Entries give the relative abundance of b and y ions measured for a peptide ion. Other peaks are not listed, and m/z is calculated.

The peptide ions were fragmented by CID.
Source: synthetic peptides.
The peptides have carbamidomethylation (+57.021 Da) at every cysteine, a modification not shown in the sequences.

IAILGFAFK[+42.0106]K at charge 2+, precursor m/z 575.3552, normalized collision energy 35
185.128 7 b2+
298.213 33 b3+
317.218 10 y2+
341.700 1 y5++
370.211 2 y6++
411.297 31 b4+
426.753 7 y7++
464.287 24 y3+
468.318 13 b5+
483.295 36 y8++
502.302 4 b9++
518.813 11 y9++
535.324 21 y4+
615.386 13 b6+
682.392 24 y5+
686.424 23 b7+
739.414 100 y6+
833.492 9 b8+
852.498 38 y7+
965.582 20 y8+
1003.598 28 b9+
1036.619 4 y9+

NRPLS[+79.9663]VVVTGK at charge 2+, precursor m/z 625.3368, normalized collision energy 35
204.134 23 y2+
271.151 69 b2+
301.697 5 y6++
305.182 60 y3+
324.647 9 b5++
374.181 5 b6++
385.196 2 y7++
404.250 50 y4+
423.715 5 b7++
441.738 6 y8++
473.250 2 b8++
481.288 14 b4+
490.265 9 y9++
503.319 41 y5+
523.773 9 b9++
552.284 7 b10++
568.315 76 y10++
602.387 54 y6+
769.386 10 y7+
846.423 24 b7+
882.470 9 y8+
945.492 47 b8+
979.522 100 y9+
1046.539 9 b9+
1103.561 13 b10+
1135.624 2 y10+

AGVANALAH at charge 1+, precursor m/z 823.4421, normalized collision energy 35
299.171 12 b4+
340.198 19 y3+
411.235 15 y4+
413.214 23 b5+
484.251 29 b6+
525.278 21 y5+
596.315 35 y6+
597.336 54 b7+
668.373 100 b8+
695.383 12 y7+
752.405 8 y8+

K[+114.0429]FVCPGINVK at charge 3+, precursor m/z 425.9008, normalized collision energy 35
147.113 1 y1+
245.145 5 b3++
314.195 85 y6++
325.160 65 b4++
360.224 16 y3+
373.686 10 b5++
390.214 10 b2+
394.210 18 y7++
402.197 21 b6++
443.744 3 y8++
458.739 13 b7++
473.308 15 y4+
489.282 15 b3+
515.761 3 b8++
517.279 1 y9++
530.330 12 y5+
565.295 4 b9++
627.382 100 y6+
649.313 35 b4+
787.413 2 y7+
803.387 1 b6+

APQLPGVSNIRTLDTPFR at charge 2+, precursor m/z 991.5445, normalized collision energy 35
410.240 1 b4+
419.240 2 y3+
520.288 68 y4+
635.315 2 y5+
786.928 4 y14++
843.470 5 y15++
849.446 2 y7+
907.500 6 y16++
956.026 2 y17++
1133.643 1 b11+
1319.707 1 y11+
1347.774 2 b13+
1418.775 1 y12+
1462.801 100 b14+
1563.849 2 b15+
1572.849 2 y14+
1807.970 1 b17+

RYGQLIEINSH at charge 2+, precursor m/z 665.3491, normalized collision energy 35
243.109 29 y2+
300.143 2 y5++
320.172 4 b2+
357.152 29 y3+
377.193 2 b3+
430.735 5 b7++
470.236 36 y4+
477.256 3 y8++
487.277 1 b8++
505.252 14 b4+
505.767 4 y9++
544.298 3 b9++
587.299 14 y10++
599.278 49 y5+
618.336 26 b5+
712.362 11 y6+
731.420 92 b6+
825.446 7 y7+
860.462 100 b7+
973.547 80 b8+
1010.527 3 y9+
1087.589 68 b9+
1173.590 8 y10+
1174.621 98 b10+

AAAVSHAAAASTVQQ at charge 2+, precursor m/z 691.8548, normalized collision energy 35
275.135 34 y2+
313.187 2 b4+
374.203 21 y3+
454.733 1 b11++
475.251 9 y4+
505.257 6 b12++
537.278 9 b6+
554.791 9 b13++
562.283 40 y5+
585.299 8 y12++
608.315 7 b7+
618.820 40 b14++
620.818 10 y13++
633.320 78 y6+
656.336 3 y14++
679.352 41 b8+
704.357 37 y7+
750.389 90 b9+
775.394 4 y8+
821.426 84 b10+
846.432 4 y9+
908.458 21 b11+
983.490 3 y10+
1009.506 44 b12+
1070.522 10 y11+
1108.575 100 b13+
1236.633 41 b14+

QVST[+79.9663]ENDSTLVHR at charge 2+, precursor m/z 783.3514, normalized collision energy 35
312.178 67 y2+
315.166 5 b3+
356.709 2 y6++
411.246 41 y3+
414.222 6 y7++
471.244 4 y8++
496.180 8 b4+
524.330 20 y4+
535.765 19 y9++
625.223 29 b5+
626.272 16 y10++
669.788 15 y11++
696.296 3 b12++
712.410 100 y6+
719.322 41 y12++
739.266 33 b6+
827.437 13 y7+
854.293 10 b7+
941.325 35 b8+
1042.372 3 b9+
1070.522 36 y9+
1251.536 2 y10+
1254.525 9 b11+
1338.569 4 y11+
1391.584 1 b12+
1437.637 1 y12+

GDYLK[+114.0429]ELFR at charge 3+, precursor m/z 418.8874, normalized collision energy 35
173.056 11 b2+
175.119 11 y1+
218.139 13 y3++
282.661 10 y4++
322.187 99 y2+
336.119 24 b3+
346.174 50 b5++
403.730 100 y5++
410.695 42 b6++
435.271 54 y3+
449.203 32 b4+
460.272 32 y6++
467.237 45 b7++
540.772 3 b8++
541.803 63 y7++
564.314 75 y4+
599.317 5 y8++
691.341 13 b5+
820.384 9 b6+